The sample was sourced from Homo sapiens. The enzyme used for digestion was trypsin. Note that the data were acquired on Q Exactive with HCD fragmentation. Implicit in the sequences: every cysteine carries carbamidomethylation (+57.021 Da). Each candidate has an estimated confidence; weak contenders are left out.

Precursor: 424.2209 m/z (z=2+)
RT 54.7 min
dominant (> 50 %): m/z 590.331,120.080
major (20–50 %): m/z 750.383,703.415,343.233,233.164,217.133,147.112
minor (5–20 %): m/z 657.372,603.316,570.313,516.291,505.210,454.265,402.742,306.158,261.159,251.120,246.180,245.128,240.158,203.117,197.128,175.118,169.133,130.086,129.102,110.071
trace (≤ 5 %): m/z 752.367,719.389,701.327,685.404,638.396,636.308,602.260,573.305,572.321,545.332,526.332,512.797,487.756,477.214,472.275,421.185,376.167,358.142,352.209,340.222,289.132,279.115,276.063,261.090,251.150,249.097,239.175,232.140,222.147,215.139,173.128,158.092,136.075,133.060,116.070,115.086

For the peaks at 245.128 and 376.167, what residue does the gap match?
Between the peaks lies a gap of 131.039, matching methionine (M), for which the residue mass is 131.040.

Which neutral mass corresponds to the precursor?
846.427 Da, found by subtracting 1.00728 from the m/z and multiplying the difference by 2.

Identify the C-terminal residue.
K, lysine.

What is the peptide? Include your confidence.
PFMEPVK
Assignment confidence: 99%
Other possibilities: none

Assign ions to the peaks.
147.112 = y1 +K, 246.180 = y2 +V, 343.233 = y3 +P, 472.275 = y4 +E, 603.316 = y5 +M, 750.383 = y6 +F, 245.128 = b2 +PF, 376.167 = b3 +M, 505.210 = b4 +E, 602.260 = b5 +P, 701.327 = b6 +V, 129.102 = y1-H2O, 130.086 = y1-NH3, 454.265 = y4-H2O, 217.133 = a2, 477.214 = a4, 169.133 = internal PV-CO, 197.128 = internal PV, 251.120 = internal FM-CO, 261.090 = internal ME, 279.115 = internal FM, 358.142 = internal MEP, 120.080 = F immonium

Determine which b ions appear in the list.
b2, b3, b4, b5 and b6.